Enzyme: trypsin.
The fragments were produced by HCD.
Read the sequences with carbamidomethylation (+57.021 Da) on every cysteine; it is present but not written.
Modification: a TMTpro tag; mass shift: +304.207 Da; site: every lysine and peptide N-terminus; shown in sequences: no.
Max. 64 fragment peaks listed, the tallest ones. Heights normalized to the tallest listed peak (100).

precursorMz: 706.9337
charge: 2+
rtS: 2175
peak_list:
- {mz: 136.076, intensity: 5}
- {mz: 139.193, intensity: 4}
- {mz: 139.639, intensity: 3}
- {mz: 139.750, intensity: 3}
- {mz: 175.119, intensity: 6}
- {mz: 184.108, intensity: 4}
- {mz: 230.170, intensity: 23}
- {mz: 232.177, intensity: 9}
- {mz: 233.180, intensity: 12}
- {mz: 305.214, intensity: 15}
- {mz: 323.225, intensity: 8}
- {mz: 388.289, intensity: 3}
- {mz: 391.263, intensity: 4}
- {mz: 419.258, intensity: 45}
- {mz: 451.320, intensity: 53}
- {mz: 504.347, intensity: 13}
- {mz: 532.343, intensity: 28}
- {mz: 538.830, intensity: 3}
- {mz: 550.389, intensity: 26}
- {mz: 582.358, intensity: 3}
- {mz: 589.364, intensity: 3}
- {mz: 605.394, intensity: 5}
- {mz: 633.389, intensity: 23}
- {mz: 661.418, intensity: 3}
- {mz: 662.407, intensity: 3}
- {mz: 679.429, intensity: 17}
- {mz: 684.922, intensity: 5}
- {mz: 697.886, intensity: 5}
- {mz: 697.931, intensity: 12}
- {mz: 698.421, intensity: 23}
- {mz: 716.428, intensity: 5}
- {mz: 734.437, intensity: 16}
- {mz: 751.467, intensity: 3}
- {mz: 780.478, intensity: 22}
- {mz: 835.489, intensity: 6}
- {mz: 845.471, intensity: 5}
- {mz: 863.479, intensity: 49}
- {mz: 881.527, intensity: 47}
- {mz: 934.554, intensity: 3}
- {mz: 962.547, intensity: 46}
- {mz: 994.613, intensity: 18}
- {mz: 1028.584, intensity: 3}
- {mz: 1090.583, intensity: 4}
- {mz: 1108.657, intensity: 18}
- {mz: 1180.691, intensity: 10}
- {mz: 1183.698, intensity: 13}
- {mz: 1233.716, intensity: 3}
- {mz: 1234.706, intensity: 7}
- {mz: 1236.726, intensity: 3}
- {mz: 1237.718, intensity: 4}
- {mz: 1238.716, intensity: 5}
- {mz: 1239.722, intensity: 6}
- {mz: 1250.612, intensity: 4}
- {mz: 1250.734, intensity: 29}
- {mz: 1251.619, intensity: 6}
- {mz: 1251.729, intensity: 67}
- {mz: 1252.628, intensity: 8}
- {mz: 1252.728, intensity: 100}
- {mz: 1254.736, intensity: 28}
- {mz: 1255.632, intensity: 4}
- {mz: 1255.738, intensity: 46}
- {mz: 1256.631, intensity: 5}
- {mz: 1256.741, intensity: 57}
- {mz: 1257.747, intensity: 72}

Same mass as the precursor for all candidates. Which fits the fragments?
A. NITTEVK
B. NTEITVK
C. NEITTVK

NITTEVK, option A. Match counts for b and y ions: 12 for A, 6 for B and 6 for C.

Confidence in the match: firm
Peak labels: 305.214 -> intact tag; 391.263 -> a1; 419.258 -> b1; 451.320 -> y1; 504.347 -> a2; 532.343 -> b2; 550.389 -> y2; 605.394 -> a3; 633.389 -> b3; 661.418 -> y3-18; 662.407 -> y3-17; 679.429 -> y3; 697.931 -> precursor-18(2+); 698.421 -> precursor-17(2+); 716.428 -> b4-18; 734.437 -> b4; 780.478 -> y4; 835.489 -> a5; 845.471 -> b5-18; 863.479 -> b5; 881.527 -> y5; 934.554 -> a6; 962.547 -> b6; 994.613 -> y6